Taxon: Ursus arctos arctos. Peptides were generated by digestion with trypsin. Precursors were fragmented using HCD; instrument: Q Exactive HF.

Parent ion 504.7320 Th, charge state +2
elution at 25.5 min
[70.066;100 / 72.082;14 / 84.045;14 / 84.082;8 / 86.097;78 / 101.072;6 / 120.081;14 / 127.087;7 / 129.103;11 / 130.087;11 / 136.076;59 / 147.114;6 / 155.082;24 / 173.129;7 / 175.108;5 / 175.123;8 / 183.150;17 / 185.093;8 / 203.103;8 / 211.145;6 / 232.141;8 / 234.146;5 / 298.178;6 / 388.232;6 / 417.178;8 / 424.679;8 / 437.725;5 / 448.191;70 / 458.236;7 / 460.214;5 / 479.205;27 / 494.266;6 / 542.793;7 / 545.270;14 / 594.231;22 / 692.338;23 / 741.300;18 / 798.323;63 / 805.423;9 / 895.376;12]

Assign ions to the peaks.
70.07  immonium P
86.10  immonium L/I
120.08  immonium F
127.09  internal PG-CO
155.08  internal PG
183.15  a2
211.15  b2
232.14  y2
417.18  internal PGFD
448.19  y8 2+
479.21  y4
594.23  y5
741.30  y6
798.32  y7
895.38  y8

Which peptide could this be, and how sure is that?
LPGFDSC[Carbamidomethyl]GR
Conf.: 0.99

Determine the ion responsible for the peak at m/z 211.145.
Peak m/z 211.145 -> b2: the first 2 residues (LP), charge 1+.

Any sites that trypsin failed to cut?
The peptide contains none.

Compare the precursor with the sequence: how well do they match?
The calculated m/z equals 504.7320; accordingly, the error equals 0.0 ppm.